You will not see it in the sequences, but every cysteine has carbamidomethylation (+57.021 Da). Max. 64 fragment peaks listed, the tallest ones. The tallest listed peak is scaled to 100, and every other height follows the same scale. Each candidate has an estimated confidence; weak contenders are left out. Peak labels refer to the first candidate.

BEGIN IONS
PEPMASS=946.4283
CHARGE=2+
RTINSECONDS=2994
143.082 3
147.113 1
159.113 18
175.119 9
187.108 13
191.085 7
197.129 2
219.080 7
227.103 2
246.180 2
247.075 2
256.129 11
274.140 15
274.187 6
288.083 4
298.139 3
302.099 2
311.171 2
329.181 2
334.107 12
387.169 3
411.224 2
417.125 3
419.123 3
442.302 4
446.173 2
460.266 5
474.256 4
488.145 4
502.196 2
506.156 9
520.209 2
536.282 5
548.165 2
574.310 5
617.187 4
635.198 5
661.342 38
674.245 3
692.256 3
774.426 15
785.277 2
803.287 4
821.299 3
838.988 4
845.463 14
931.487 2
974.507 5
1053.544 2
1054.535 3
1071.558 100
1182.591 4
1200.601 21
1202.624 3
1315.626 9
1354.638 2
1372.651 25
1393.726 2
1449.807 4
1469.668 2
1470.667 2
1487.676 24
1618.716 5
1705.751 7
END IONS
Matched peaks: 175.119 = y1, 274.187 = y2, 460.266 = y3, 574.310 = y4, 661.342 = y5, 774.426 = y6, 845.463 = y7, 974.507 = y8, 1071.558 = y9, 536.282 = y9 2+, 1200.601 = y10, 1315.626 = y11, 1372.651 = y12, 1487.676 = y13, 1618.716 = y14, 1705.751 = y15, 187.108 = b2, 274.140 = b3, 520.209 = b5, 692.256 = b7, 821.299 = b8, 1053.544 = y9-H2O, 1054.535 = y9-NH3, 1182.591 = y10-H2O, 1354.638 = y12-H2O, 1469.668 = y13-H2O, 256.129 = b3-H2O, 387.169 = b4-H2O, 502.196 = b5-H2O, 674.245 = b7-H2O, 803.287 = b8-H2O, 159.113 = a2, 191.085 = internal SM-CO, 219.080 = internal SM, 227.103 = internal EP, 247.075 = internal MD, 288.083 = internal DGD, 298.139 = internal PEA, 302.099 = internal GDE, 334.107 = internal SMD, 411.224 = internal PEAI, 417.125 = internal DGDE, 419.123 = internal MDGD, 1470.667 = y13-H2O iso1
Candidate peptides:
- SVSMDGDEPEAISNWVR: confident
Modified residues: none
Error: +0.1 ppm
Backbone bonds with an ion: 15 of 16
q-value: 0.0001
Source protein: Slr2004 protein (slr2004, P73837)
Organism: Synechocystis sp.
Neutral mass: 1890.842 Da

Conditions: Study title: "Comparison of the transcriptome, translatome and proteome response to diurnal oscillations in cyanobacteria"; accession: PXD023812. Biological source: Synechocystis sp. PCC 6803 substr. GT-I. Sample details: strain: PCC 6803 substrain GT-I; material: cells; medium: BG-11; setting: turbidostat photobioreactor, artificial day-night light regime, 7% CO2. Protein cleavage by trypsin. Recorded with HCD fragmentation (instrument: Q Exactive HF).